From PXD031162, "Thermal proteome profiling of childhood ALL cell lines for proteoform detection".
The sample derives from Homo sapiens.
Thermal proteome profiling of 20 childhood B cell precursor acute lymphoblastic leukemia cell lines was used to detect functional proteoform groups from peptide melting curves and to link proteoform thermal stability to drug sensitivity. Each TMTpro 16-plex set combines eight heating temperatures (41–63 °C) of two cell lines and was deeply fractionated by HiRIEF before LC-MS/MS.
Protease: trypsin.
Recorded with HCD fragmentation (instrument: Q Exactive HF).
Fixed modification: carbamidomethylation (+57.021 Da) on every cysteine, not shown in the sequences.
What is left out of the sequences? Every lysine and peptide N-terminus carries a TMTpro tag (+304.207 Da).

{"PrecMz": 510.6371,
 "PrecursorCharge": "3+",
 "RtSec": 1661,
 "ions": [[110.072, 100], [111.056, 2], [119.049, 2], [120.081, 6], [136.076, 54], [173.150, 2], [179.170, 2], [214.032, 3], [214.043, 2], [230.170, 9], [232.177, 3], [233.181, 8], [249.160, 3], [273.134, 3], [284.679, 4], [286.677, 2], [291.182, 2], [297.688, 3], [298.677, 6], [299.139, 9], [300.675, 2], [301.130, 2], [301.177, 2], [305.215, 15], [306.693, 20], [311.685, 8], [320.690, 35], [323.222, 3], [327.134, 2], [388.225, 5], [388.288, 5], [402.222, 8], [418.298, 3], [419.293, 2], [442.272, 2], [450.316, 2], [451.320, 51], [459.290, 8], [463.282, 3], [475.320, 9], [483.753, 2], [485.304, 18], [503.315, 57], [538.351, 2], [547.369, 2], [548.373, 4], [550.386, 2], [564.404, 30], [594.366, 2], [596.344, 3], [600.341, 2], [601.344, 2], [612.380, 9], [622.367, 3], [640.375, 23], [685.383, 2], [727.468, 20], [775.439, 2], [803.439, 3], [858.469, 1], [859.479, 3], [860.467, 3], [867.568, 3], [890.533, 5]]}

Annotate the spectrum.
451.320: y(1)
564.404: y(2)
727.468: y(3)
890.533: y(4)
503.315: b(2)
640.375: b(3)
320.690: b(3)^2+
803.439: b(4)
402.222: b(4)^2+
483.753: b(5)^2+
485.304: b(2)-H2O
622.367: b(3)-H2O
311.685: b(3)-H2O^2+
475.320: a(2)
612.380: a(3)
775.439: a(4)
273.134: internal HY-CO
299.139: internal YY-CO
301.130: internal HY
327.134: internal YY
110.072: immonium H
136.076: immonium Y
305.215: whole tag

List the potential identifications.
  PTHYYIK (95%)

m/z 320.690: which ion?
The identity of the m/z 320.690 peak is b(3)^2+: the first 3 residues (PTH), charge 2+.

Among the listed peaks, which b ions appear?
b2, b3, b4 and b5.

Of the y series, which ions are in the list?
y1, y2, y3 and y4.

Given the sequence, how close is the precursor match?
The calculated value is m/z 510.6372, and the resulting error is -0.3 ppm.